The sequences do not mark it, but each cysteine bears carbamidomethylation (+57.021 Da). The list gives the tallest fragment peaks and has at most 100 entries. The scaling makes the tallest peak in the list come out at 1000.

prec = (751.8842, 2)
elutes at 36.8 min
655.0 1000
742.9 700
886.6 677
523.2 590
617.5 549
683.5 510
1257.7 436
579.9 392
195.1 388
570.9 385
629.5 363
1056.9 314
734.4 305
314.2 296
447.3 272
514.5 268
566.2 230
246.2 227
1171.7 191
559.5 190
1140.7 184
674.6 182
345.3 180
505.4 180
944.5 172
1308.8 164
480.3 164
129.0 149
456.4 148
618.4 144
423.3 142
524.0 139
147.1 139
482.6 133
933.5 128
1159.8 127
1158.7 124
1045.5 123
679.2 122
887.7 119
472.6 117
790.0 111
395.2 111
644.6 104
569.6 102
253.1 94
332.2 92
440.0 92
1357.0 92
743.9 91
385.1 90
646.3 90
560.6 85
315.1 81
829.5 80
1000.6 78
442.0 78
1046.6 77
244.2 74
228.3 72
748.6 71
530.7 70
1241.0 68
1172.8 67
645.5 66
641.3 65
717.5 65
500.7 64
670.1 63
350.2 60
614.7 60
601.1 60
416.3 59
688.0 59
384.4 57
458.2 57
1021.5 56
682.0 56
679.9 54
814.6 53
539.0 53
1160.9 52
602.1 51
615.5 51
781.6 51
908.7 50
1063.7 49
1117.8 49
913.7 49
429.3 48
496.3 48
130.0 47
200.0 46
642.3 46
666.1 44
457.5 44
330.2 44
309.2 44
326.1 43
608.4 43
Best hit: HGHDGLPDDTIVVK [secure, 99%]
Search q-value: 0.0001
Marked peaks:
| m/z | ion |
|---|---|
| 655.0 | y12^2 |
| 742.9 | prec-18^2 |
| 886.6 | y8 |
| 523.2 | b10^2 |
| 617.5 | b6 |
| 683.5 | y13^2 |
| 1257.7 | b12 |
| 579.9 | b11^2 |
| 195.1 | b2 |
| 629.5 | b12^2 |
| 1056.9 | y10 |
| 314.2 | b3-18 |
| 447.3 | b4 |
| 246.2 | y2 |
| 1171.7 | y11 |
| 559.5 | y5 |
| 1140.7 | b11-18 |
| 674.6 | y6 |
| 345.3 | y3 |
| 944.5 | b9 |
| 1308.8 | y12 |
| 618.4 | b6 M+1 |
| 147.1 | y1 |
| 1158.7 | b11 |
| 1045.5 | b10 |
| 679.2 | b13^2 |
| 887.7 | y8 M+1 |
| 332.2 | b3 |
| 1357.0 | b13 |
| 560.6 | y5 M+1 |
| 829.5 | b8 |
| 1046.6 | b10 M+1 |
| 228.3 | y2-18 |
| 1172.8 | y11 M+1 |
| 458.2 | y4 |
| 429.3 | b4-18 |

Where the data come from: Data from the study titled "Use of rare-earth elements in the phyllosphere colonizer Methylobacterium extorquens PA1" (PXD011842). organism=Methylorubrum extorquens PA1. Peptides were generated by digestion with trypsin. MS/MS on Orbitrap Fusion, fragmentation by HCD. Fragment masses are of low resolution, good to about 0.5 m/z.